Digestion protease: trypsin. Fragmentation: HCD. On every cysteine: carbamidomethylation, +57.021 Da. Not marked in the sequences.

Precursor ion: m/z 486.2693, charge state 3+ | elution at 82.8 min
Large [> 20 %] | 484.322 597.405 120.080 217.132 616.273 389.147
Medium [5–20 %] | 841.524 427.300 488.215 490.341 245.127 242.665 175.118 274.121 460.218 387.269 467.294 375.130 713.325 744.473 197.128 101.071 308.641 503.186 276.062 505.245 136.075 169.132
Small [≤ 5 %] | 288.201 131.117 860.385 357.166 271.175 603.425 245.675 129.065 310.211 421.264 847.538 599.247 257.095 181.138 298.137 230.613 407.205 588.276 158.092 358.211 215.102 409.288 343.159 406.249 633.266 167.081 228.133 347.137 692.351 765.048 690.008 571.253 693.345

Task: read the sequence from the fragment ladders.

The neutral mass of the precursor (m/z 486.2693, 3+) is 1455.786 Da.

y ladder, read from the C-terminal end, beginning with water plus a proton (19.018):
y1 175.118: +156.100 = R
y2 288.201: +113.083 = L/I
y3 387.269: +99.068 = V
y4 484.322: +97.053 = P
y5 597.405: +113.083 = L/I
y6 744.473: +147.068 = F
y7 841.524: +97.051 = P
How far from the last y ion to MH+? 615.27 = residues left unassigned

b series read N-terminus first; origin at a proton (1.007):
b2 274.121: +273.114 = perhaps C(+57.02) + L/I, or S + W (order unknown)
b3 389.147: +115.026 = D
b4 488.215: +99.068 = V
b5 616.273: +128.058 = Q
b6 713.325: +97.052 = P
b7 860.385: +147.060 = F

Together the steps give [gap 273.114]DVQPFLPVLR, with each open stretch written as its mass. L = Leu or Ile.

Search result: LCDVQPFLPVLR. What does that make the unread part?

LC(cam) accounts for the 273.114 gap (calc. 273.115).
Total: 1455.791 Da calculated, 1455.786 Da from the precursor.

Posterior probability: 99%
Peak annotations: 101.071 Imm-Q, 120.080 Imm-F, 158.092 y1-NH3, 169.132 int(PV-CO), 175.118 y1, 197.128 int(PV), 215.102 int(DV), 217.132 int(PF-CO), 228.133 int(VQ), 242.665 y4^2+, 245.127 int(PF), 271.175 y2-NH3, 274.121 b2, 276.062 int(CD), 288.201 y2, 310.211 int(LPV), 343.159 int(DVQ), 358.211 int(PFL), 375.130 int(CDV), 387.269 y3, 389.147 b3, 421.264 y7^2+, 460.218 a4, 467.294 y4-NH3, 484.322 y4, 488.215 b4, 503.186 int(CDVQ), 588.276 a5, 597.405 y5, 599.247 b5-NH3, 616.273 b5, 713.325 b6, 744.473 y6, 841.524 y7, 860.385 b7